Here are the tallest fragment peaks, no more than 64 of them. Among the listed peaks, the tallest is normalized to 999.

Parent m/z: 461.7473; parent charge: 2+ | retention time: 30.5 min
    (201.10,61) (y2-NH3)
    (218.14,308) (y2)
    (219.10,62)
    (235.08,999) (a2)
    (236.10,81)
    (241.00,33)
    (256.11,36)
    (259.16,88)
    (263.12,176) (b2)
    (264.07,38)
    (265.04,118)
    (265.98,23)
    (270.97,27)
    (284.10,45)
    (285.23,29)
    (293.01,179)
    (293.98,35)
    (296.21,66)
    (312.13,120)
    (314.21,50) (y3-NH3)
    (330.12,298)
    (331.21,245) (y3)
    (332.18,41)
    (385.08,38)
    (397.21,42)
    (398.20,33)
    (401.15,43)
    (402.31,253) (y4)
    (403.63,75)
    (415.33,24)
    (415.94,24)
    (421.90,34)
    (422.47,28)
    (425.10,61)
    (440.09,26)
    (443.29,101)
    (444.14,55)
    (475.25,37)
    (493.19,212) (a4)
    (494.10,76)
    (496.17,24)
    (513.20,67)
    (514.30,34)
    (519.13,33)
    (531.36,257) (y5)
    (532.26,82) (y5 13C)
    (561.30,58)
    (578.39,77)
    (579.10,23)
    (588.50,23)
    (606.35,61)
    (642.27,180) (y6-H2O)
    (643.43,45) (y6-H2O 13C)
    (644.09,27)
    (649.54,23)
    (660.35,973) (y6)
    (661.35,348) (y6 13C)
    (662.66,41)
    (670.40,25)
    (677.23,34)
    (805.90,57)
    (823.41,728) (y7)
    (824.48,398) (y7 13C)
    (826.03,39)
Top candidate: VYEEALAK (secure, 99%)
PTMs: none; Elemental formula: C42H67N9O14; Calculated mass: 921.4807 Da; Precursor error: -0.8 ppm; Matched intensity: 67%; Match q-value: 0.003; Measured neutral mass: 921.480 Da; Termini: one end was not made by the enzyme

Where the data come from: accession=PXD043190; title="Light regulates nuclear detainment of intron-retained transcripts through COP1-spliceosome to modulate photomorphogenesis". The specimen is from Arabidopsis thaliana. Sample conditions: genotype: DCS5 overexpression (YFP tag); treatment: immunoprecipitation bait DCS5 (YFP tag). Protease for the digest: trypsin. The spectra come from Orbitrap Fusion, and fragmentation was by HCD. Expect fragment mass errors of up to 0.5 m/z.